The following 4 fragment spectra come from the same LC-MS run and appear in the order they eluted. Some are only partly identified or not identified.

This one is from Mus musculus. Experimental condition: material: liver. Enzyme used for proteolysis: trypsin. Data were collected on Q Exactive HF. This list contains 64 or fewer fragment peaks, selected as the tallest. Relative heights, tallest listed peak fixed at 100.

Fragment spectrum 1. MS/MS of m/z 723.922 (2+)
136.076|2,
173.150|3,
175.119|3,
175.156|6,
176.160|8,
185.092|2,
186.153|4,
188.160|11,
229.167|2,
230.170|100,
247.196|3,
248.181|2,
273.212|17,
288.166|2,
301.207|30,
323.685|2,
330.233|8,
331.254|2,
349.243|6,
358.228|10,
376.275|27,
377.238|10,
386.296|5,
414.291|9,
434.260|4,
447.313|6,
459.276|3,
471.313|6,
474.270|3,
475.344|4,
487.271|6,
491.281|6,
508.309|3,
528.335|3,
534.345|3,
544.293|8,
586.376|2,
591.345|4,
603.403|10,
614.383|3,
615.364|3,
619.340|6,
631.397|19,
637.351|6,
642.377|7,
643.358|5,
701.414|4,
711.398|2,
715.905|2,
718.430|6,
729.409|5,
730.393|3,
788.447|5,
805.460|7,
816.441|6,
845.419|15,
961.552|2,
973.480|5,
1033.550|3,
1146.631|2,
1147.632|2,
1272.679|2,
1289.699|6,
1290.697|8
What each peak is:
- whole tag, 230.170
- a1, 273.212
- b1, 301.207
- y1, 376.275
- a2, 386.296
- b2, 414.291
- y2, 447.313
- b3, 471.313
- b4, 528.335
- y3, 534.345
- a5, 614.383
- y4, 631.397
- b5, 642.377
- a6, 701.414
- b6-H2O, 711.398
- y5, 718.430
- b6, 729.409
- a7, 788.447
- y6, 805.460
- b7, 816.441
- y9, 1033.550
- y10, 1146.631
- y10 iso1, 1147.632
Shortlist: {"(+229.16)-ALGGNSSPSAK(+229.16)": "secure, 99%"}

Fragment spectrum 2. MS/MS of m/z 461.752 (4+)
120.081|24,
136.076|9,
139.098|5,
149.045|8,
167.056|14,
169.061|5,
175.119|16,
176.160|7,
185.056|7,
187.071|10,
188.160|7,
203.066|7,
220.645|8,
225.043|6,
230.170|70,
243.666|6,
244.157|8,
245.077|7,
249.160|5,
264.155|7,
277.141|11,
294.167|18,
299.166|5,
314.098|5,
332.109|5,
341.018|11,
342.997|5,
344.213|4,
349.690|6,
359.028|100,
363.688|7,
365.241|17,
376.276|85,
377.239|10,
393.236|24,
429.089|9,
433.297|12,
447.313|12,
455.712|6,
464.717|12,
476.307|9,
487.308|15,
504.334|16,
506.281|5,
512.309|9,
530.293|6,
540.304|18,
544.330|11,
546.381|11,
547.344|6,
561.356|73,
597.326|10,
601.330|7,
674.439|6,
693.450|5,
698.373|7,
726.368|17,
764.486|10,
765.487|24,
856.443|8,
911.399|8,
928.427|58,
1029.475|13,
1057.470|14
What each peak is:
- Imm-F, 120.081
- internal GE-H2O, 169.061
- internal SD-H2O, 185.056
- internal GE, 187.071
- internal SD, 203.066
- whole tag, 230.170
- y2-NH3++, 244.157
- internal DE, 245.077
- b2-NH3, 277.141
- b2, 294.167
- b5++, 299.166
- internal ESD-H2O, 314.098
- internal ESD, 332.109
- b6++, 363.688
- a3, 365.241
- y1, 376.276
- b3, 393.236
- b8-H2O++, 455.712
- b8++, 464.717
- y2-NH3, 487.308
- y2, 504.334
- a4, 512.309
- b4, 540.304
- y3-NH3, 544.330
- y3, 561.356
- b5, 597.326
- y4, 674.439
- a6, 698.373
- b6, 726.368
- b8-NH3, 911.399
- b8, 928.427
- a9, 1029.475
- b9, 1057.470
Shortlist: {"RHVFGESDELIGQK(+229.16)": "secure, 99%"}

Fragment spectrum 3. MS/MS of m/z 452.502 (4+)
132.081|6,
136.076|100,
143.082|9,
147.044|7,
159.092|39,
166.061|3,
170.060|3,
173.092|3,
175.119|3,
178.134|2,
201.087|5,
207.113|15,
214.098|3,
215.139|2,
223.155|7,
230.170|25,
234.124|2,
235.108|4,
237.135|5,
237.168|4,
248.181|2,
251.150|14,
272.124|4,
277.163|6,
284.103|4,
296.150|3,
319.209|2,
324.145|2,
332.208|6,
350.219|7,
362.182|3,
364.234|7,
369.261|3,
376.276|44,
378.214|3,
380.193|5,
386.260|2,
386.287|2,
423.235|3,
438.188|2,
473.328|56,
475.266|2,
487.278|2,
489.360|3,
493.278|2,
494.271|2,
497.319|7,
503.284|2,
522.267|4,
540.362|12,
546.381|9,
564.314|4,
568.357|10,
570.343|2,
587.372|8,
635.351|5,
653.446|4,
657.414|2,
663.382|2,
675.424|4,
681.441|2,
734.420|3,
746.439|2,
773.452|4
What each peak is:
- Imm-Y, 136.076
- internal AA, 143.082
- Imm-W, 159.092
- internal AE-CO, 173.092
- internal AE, 201.087
- a2, 207.113
- internal LH-CO, 223.155
- whole tag, 230.170
- b2, 235.108
- internal VH, 237.135
- y2++, 237.168
- internal LH, 251.150
- internal AAE, 272.124
- internal HW-CO, 296.150
- internal HW, 324.145
- internal HLV, 350.219
- internal ELH-H2O, 362.182
- internal LHL, 364.234
- y1, 376.276
- internal ELH, 380.193
- internal HWN, 438.188
- y2, 473.328
- internal HLVH, 487.278
- internal ELHL, 493.278
- y3-NH3, 570.343
- y3, 587.372
- y4, 773.452
Shortlist: {"YAAELHLVHWNPK(+229.16)": "favoured, 65%", "another sequence or form": "outside chance, 35%"}

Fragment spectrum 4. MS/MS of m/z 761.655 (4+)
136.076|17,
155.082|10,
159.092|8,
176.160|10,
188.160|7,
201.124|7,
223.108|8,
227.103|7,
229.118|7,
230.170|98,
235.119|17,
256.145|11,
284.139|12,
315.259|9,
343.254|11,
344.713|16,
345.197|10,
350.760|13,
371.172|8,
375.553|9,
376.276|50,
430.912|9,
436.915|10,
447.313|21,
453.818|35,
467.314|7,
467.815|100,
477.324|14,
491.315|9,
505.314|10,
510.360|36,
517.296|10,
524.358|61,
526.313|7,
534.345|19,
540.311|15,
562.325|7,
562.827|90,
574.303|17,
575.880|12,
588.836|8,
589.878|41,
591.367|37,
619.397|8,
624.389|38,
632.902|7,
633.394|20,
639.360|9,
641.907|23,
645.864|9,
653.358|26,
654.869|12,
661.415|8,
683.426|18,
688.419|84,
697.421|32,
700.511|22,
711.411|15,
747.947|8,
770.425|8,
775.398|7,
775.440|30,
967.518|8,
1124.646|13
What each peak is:
- Imm-Y, 136.076
- Imm-W, 159.092
- whole tag, 230.170
- y5++, 344.713
- b1, 345.197
- internal PWS, 371.172
- b5+++, 375.553
- y1, 376.276
- b7+++, 436.915
- y2, 447.313
- b4++, 505.314
- b9+++, 517.296
- y3, 534.345
- b5++, 562.827
- y4, 591.367
- b7-H2O++, 645.864
- b7++, 654.869
- y5, 688.419
- b8++, 711.411
- b9++, 775.440
- b5, 1124.646
Shortlist: {"(+229.16)-DIK(+229.16)H(+57.02)DPSLQPWSASYDPGSAK(+229.16)": "favoured, 75%", "another sequence or form": "outside chance, 25%"}